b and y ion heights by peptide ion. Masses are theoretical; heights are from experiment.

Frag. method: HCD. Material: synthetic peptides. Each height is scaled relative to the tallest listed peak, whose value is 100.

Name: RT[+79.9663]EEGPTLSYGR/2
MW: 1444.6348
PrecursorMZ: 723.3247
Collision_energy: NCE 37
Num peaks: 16
175.119 52 y1
232.140 10 y2
338.122 32 b2
395.204 14 y3
482.236 24 y4
595.320 10 y5
596.208 14 b4
653.229 6 b5
696.367 4 y6
793.420 24 y7
850.442 100 y8
964.414 2 b8
979.484 44 y9
1051.446 2 b9
1108.527 62 y10
1271.530 5 b11

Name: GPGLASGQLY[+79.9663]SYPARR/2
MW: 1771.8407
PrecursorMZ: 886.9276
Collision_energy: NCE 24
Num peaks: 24
175.119 5 y1
212.103 2 b3
325.187 3 b4
396.224 4 b5
483.256 1 b6
499.310 9 y4
645.803 2 y10^2
662.373 3 y5
668.336 2 b8
689.319 9 y11^2
724.838 9 y12^2
749.405 3 y6
781.380 8 y13^2
809.891 100 y14^2
858.417 7 y15^2
992.435 7 y7
1024.450 3 b10
1105.519 3 y8
1111.482 2 b11
1274.545 5 b12
1290.599 4 y10
1377.631 5 y11
1448.668 5 y12
1598.736 3 b15

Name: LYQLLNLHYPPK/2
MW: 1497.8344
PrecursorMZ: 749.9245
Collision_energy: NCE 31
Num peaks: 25
147.113 7 y1
244.166 21 y2
277.155 22 b2
341.218 100 y3
405.213 43 b3
434.737 1 y7^2
491.279 2 y8^2
504.282 17 y4
518.297 11 b4
547.821 2 y9^2
611.851 6 y10^2
631.381 2 b5
641.341 22 y5
693.382 6 y11^2
745.424 3 b6
754.425 24 y6
858.508 3 b7
868.468 23 y7
981.552 28 y8
995.567 9 b8
1094.636 26 y9
1158.631 10 b9
1222.694 12 y10
1255.683 2 b10
1385.758 1 y11

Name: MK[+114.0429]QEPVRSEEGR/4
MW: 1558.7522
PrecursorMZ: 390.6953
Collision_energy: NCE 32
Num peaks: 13
175.119 7 y1
232.140 15 y2
251.626 2 b3^2
310.498 9 y8^3
361.183 6 y3
367.183 7 y6^2
374.186 5 b2
416.717 18 y7^2
465.244 100 y8^2
502.244 12 b3
529.765 13 y9^2
577.258 10 y5
593.794 24 y10^2

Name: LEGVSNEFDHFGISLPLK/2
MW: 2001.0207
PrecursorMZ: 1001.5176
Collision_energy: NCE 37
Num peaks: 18
147.113 44 y1
243.134 46 b2
260.197 29 y2
300.155 59 b3
357.250 100 y3
399.224 4 b4
470.334 8 y4
557.366 9 y5
637.351 7 y11^2
727.471 17 y7
874.540 13 y8
1011.599 13 y9
1126.625 4 y10
1128.496 9 b10
1273.694 4 y11
1275.564 3 b11
1332.585 14 b12
1603.812 8 y14

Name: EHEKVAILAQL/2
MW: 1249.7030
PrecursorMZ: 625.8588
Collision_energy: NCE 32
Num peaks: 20
132.102 20 y1
260.160 63 y2
267.109 58 b2
331.198 25 y3
347.680 4 b6^2
396.151 38 b3
404.222 20 b7^2
444.282 7 y4
460.764 31 b8^2
496.282 26 b9^2
524.246 11 b4
560.311 22 b10^2
623.315 27 b5
694.352 63 b6
807.436 100 b7
855.566 5 y8
920.520 72 b8
984.609 12 y9
991.557 88 b9
1119.616 7 b10

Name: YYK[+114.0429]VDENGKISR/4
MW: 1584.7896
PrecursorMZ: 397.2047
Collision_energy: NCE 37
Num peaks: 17
175.119 77 y1
252.169 4 y4^2
262.151 60 y2
280.679 12 y5^2
327.134 5 b2
337.701 25 y6^2
375.235 100 y3
402.222 16 y7^2
459.736 42 y8^2
503.330 17 y4
509.270 29 y9^2
560.352 67 y5
569.272 9 b3
674.394 41 y6
803.437 23 y7
918.464 55 y8
1017.532 18 y9

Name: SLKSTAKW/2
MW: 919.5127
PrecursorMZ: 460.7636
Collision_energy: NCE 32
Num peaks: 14
201.123 24 b2
205.097 81 y1
329.218 11 b3
333.192 43 y2
360.706 50 y6^2
404.229 12 y3
416.250 18 b4
417.248 12 y7^2
505.277 19 y4
517.298 28 b5
588.335 44 b6
592.309 86 y5
716.430 19 b7
720.404 100 y6

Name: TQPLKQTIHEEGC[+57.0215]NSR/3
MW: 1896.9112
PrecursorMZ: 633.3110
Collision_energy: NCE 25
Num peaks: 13
230.114 29 b2
494.699 6 y8^2
524.301 2 b9^2
588.822 3 b10^2
593.246 2 y5
653.344 1 b11^2
665.794 2 y11^2
722.289 3 y6
729.841 4 y12^2
786.383 2 y13^2
834.910 100 y14^2
851.331 5 y7
988.390 4 y8

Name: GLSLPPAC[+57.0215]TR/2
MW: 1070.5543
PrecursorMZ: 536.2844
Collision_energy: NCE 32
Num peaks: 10
171.113 10 b2
175.119 1 y1
258.145 21 b3
302.647 4 y5^2
351.174 49 y6^2
507.234 1 y4
604.287 17 y5
701.340 100 y6
814.424 3 y7
901.456 8 y8

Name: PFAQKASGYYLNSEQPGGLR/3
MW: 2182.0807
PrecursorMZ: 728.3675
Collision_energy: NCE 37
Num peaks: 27
175.119 19 y1
245.128 27 b2
250.153 8 y5^2
288.203 2 y2
316.166 15 b3
345.224 5 y3
402.246 11 y4
444.224 19 b4
499.299 100 y5
557.272 2 b10^2
572.319 7 b5
617.315 2 y11^2
627.357 38 y6
643.356 8 b6
730.388 4 b7
756.400 28 y7
787.410 3 b8
843.432 48 y8
870.439 4 y16^2
950.473 18 b9
957.475 73 y9
1070.559 41 y10
1113.536 15 b10
1226.620 2 b11
1233.622 6 y11
1540.739 2 y14
1611.776 3 y15

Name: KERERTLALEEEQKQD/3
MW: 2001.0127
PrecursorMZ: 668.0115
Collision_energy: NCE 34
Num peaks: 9
134.045 11 y1
262.103 19 y2
390.198 7 y3
549.325 9 b9^2
613.846 22 b10^2
678.367 33 b11^2
742.889 71 b12^2
806.918 72 b13^2
870.966 100 b14^2

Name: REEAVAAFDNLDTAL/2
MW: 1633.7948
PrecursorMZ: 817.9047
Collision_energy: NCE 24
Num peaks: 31
132.102 4 y1
203.139 20 y2
286.151 2 b2
304.187 15 y3
364.190 2 b7^2
415.194 6 b3
419.214 10 y4
437.725 4 b8^2
486.231 12 b4
495.238 4 b9^2
532.298 4 y5
552.259 21 b10^2
585.299 69 b5
608.801 65 b11^2
646.341 5 y6
656.336 50 b6
666.315 24 b12^2
716.839 100 b13^2
727.373 82 b7
761.368 5 y7
874.442 51 b8
908.436 9 y8
979.473 5 y9
989.469 22 b9
1050.510 8 y10
1103.512 35 b10
1149.579 1 y11
1216.596 39 b11
1331.623 35 b12
1432.670 12 b13
1503.707 3 b14

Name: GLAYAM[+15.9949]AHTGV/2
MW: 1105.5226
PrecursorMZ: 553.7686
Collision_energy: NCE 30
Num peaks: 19
118.086 2 y1
171.113 85 b2
175.108 3 y2
242.150 60 b3
276.155 6 y3
351.666 5 y7^2
405.213 8 b4
413.214 18 y4
433.197 33 y8^2
468.716 17 y9^2
476.250 2 b5
484.251 13 y5
495.229 4 b10^2
623.286 3 b6
631.287 35 y6
702.324 100 y7
831.382 5 b8
865.387 55 y8
936.424 27 y9